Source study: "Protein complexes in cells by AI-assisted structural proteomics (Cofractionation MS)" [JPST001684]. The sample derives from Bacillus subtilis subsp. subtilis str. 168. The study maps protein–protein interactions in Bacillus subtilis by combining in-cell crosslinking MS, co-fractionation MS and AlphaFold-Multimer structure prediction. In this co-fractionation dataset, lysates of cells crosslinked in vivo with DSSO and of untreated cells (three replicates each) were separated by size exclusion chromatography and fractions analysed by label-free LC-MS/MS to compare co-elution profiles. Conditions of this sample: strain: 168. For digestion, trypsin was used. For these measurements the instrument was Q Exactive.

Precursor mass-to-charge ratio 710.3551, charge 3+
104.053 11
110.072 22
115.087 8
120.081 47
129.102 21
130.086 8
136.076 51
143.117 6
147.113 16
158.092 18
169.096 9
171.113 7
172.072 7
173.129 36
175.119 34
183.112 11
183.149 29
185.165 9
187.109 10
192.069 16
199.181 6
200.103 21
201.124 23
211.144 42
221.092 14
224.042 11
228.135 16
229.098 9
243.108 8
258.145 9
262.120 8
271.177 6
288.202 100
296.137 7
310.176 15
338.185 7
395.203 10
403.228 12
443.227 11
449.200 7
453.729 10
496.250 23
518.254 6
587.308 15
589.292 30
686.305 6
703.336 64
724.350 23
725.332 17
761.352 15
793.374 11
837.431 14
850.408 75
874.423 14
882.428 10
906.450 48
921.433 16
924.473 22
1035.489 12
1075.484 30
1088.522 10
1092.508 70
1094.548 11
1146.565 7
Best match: VTHGTPMLSLGNAFNADDLR (near certain)
PTMs: none
Molecular formula: C91H145N27O30S
Theoretical neutral mass: 2128.0371 Da
Precursor error: +3.0 ppm
Matched intensity: 66%
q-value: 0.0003
Order not shown by the fragments: V1-T2, P6-M7
Peaks accounted for: {"y1": 175.119, "y2": 288.202, "y3": 403.228, "y4": 518.254, "y5": 589.292, "y6": 703.336, "y7": 850.408, "y8": 921.433, "y9": 1035.489, "y10": 1092.508, "b2": 201.124, "b3": 338.185, "b4": 395.203, "b5": 496.250, "b7": 724.350, "b8": 837.431, "b9": 924.473, "b11": 1094.548, "y1-NH3": 158.092, "y2-NH3": 271.177, "y6-NH3": 686.305, "y10-NH3": 1075.484, "b2-H2O": 183.112, "b9-H2O": 906.450, "b9-H2O 2+": 453.729, "a2": 173.129, "int. LG-CO": 143.117, "int. LG": 171.113, "int. GN": 172.072, "int. GNA": 243.108, "int. SLG": 258.145, "int. FN": 262.120, "int. THG": 296.137, "imm. M": 104.053, "imm. H": 110.072, "imm. F": 120.081}